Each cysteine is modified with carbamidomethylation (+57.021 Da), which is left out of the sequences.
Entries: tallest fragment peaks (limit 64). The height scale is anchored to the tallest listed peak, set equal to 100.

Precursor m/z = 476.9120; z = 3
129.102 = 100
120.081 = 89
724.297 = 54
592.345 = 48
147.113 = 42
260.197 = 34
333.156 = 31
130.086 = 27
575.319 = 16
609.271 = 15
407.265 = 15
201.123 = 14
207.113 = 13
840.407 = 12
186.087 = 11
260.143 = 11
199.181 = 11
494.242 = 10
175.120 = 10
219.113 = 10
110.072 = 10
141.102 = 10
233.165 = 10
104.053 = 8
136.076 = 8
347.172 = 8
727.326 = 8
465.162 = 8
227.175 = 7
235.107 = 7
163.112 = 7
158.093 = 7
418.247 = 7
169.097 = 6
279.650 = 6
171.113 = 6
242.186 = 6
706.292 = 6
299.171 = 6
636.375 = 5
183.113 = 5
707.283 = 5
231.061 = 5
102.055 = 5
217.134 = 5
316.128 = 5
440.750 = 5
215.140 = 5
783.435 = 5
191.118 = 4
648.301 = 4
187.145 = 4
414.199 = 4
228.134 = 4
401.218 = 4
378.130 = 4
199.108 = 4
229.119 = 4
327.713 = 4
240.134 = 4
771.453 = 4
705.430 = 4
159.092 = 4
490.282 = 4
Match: KMSFDDLNAFIK (99%)
Chemical formula: C65H101N15O19S; Theoretical neutral mass: 1427.7119 Da; Precursor mass error: +1.6 ppm; Explained intensity: 76%; Bond coverage: 9 of 11; Taxon: Myxococcus xanthus; Observed mass: 1427.714 Da
Peak annotations:
129.102	y1-H2O
120.081	Imm-F
724.297	b6
592.345	y5
147.113	y1
260.197	y2
333.156	internal-NAF
130.086	y1-NH3
575.319	y5-NH3
609.271	b5
407.265	y3
201.123	internal-DL-CO
207.113	internal-SF-CO
186.087	internal-NA
260.143	b2
494.242	b4
219.113	internal-AF
104.053	Imm-M
347.172	b3
465.162	internal-SFDD
235.107	internal-SF
158.093	internal-NA-CO
242.186	y2-H2O
706.292	b6-H2O
299.171	internal-LNA
231.061	internal-DD
191.118	internal-AF-CO
414.199	internal-DLNA
228.134	internal-LN
378.130	internal-FDD
229.119	internal-DL
705.430	y6

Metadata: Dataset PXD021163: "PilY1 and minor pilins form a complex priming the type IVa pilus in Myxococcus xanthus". The sample was prepared from Myxococcus xanthus DK 1622. Recorded for this sample: strain: DK1622 derivative. Protease for the digest: trypsin. MS instrument: Q Exactive.